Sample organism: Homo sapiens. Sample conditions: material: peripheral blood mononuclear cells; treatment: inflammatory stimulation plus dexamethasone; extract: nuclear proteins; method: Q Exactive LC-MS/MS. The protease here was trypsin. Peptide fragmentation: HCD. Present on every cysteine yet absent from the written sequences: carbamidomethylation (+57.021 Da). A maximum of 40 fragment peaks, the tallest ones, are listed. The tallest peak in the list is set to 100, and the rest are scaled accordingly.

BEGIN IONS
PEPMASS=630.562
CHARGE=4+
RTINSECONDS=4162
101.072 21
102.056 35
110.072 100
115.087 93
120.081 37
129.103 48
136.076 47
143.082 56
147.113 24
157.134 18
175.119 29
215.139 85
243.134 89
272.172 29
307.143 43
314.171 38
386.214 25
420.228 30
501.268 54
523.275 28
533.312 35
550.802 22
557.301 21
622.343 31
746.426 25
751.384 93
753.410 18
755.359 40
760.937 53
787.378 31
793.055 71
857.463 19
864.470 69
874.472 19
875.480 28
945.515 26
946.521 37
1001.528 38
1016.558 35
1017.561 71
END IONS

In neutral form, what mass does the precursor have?
The m/z less the proton mass (1.00728), all multiplied by 4, is 2518.219 Da.

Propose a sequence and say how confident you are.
{"AALIREYEDNDEVHIEVHNPR": "99%"}

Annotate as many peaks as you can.
102.056 = Imm-E | 110.072 = Imm-H | 115.087 = a2 | 136.076 = Imm-Y | 143.082 = b2 | 175.119 = y1 | 272.172 = y2 | 386.214 = y3 | 501.268 = y8 2+ | 523.275 = y4 | 550.802 = y9 2+ | 622.343 = y5 | 751.384 = y6 | 755.359 = y18 3+ | 787.378 = y13 2+ | 793.055 = y19 3+ | 864.470 = y7 | 1001.528 = y8
Another precursor seems to contribute: LEAAQNVLLCK, charge 2, m/z 629.85; its peaks: 147.113 = y1 | 243.134 = b2 | 307.143 = y2 | 314.171 = b3 | 420.228 = y3 | 533.312 = y4 | 746.426 = y6 | 945.515 = y8 | 1016.558 = y9